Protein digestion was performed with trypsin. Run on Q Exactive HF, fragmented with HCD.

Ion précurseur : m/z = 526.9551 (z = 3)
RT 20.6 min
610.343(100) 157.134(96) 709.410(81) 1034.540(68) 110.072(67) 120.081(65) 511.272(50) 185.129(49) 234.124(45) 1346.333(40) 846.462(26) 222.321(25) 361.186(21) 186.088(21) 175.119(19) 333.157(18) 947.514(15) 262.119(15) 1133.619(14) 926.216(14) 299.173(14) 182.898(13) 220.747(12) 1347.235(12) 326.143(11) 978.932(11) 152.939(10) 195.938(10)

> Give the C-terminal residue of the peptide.
Arginine [R].

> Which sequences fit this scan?
* LANFVSTHVVHQAR (confidence 0.99)

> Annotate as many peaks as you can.
y1	175.119
y4	511.272
y5	610.343
y6	709.410
y7	846.462
y8	947.514
y9	1034.540
y10	1133.619
b2	185.129
b3	299.173
a2	157.134
AN internal	186.088
NF-28 internal	234.124
NF internal	262.119
STH internal	326.143
ANF internal	333.157
NFV internal	361.186
imm H	110.072
imm F	120.081

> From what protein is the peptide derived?
Uncharacterized protein (SMACR_03336, A0A8S8ZG01), residues 684 to 697.